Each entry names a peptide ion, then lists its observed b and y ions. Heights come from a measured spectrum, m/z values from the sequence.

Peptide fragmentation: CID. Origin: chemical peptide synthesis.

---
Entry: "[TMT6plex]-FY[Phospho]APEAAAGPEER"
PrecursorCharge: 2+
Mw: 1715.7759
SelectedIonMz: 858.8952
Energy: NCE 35
peak_mz: [304.162, 377.239, 513.746, 530.257, 587.278, 620.268, 658.315, 691.305, 729.353, 788.358, 800.390, 917.401, 929.432, 988.438, 1026.485, 1059.475, 1097.522, 1130.512, 1187.534, 1284.586, 1340.552, 1413.629, 1542.672]
i: [18, 17, 5, 16, 46, 30, 38, 51, 35, 4, 100, 70, 4, 41, 83, 54, 31, 55, 30, 1, 19, 25, 18]
label: ["y2", "b1", "y10++", "y4", "y5", "b2", "y6", "b3", "y7", "b4", "y8", "b5", "y9", "b6", "y10", "b7", "y11", "b8", "b9", "b10", "y12", "b11", "b12"]

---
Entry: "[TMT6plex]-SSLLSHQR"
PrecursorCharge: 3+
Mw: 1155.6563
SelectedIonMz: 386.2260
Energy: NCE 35
peak_mz: [175.119, 220.622, 264.138, 303.178, 317.202, 320.680, 404.234, 420.738, 427.750, 440.236, 491.780, 517.318, 527.268, 630.402, 640.353, 717.434]
i: [50, 23, 35, 35, 8, 19, 27, 12, 15, 42, 19, 81, 100, 15, 12, 8]
label: ["y1", "y3++", "y4++", "y2", "b1", "y5++", "b2", "y7++", "b6++", "y3", "b7++", "b3", "y4", "b4", "y5", "b5"]

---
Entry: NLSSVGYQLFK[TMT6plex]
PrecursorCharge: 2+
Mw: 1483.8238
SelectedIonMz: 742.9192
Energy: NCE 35
peak_mz: [228.134, 315.166, 376.276, 402.198, 464.279, 492.789, 501.267, 523.344, 542.324, 558.288, 585.840, 629.356, 636.428, 685.898, 721.352, 764.487, 849.410, 927.550, 962.494, 984.572, 1083.640, 1109.563, 1170.672, 1257.704]
i: [7, 4, 48, 2, 3, 1, 7, 78, 6, 4, 8, 32, 48, 14, 22, 47, 12, 30, 26, 100, 15, 16, 13, 10]
label: ["b2", "b3", "y1", "b4", "y5++", "y6++", "b5", "y2", "y7++", "b6", "y8++", "y9++", "y3", "y10++", "b7", "y4", "b8", "y5", "b9", "y6", "y7", "b10", "y8", "y9"]